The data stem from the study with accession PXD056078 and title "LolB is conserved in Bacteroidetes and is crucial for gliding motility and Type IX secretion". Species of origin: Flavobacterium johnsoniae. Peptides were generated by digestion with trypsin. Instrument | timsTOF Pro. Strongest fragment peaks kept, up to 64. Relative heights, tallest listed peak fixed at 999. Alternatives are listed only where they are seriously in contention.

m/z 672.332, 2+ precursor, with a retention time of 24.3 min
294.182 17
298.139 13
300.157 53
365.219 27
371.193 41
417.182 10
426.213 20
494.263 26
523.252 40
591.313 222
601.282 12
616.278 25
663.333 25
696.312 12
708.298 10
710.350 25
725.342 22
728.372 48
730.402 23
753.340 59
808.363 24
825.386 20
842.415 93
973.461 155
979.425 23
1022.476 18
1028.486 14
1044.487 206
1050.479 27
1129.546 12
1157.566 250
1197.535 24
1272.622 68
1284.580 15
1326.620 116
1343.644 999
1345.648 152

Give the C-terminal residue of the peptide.
Lysine, written K.

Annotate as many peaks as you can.
y2 294.182
int(PEA) 298.139
b3 300.157
y3 365.219
b4 371.193
b8-NH3^2+ 417.182
y4 494.263
y5 591.313
b6 616.278
y6-H2O 710.350
a7 725.342
y6 728.372
b7 753.340
y7-NH3 825.386
y7 842.415
y8 973.461
b9 979.425
a10 1022.476
y9 1044.487
b10 1050.479
y10 1157.566
b11 1197.535
y11 1272.622
p 1343.644

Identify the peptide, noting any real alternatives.
ADLAMNHPEAFK
Estimated confidence: strong, 90%

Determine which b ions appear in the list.
b3, b4, b6, b7, b9, b10 and b11.

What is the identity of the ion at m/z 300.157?
The signal at m/z 300.157 corresponds to b3, namely the first 3 residues (ADL), charge 1+.

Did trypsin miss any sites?
Zero missed sites.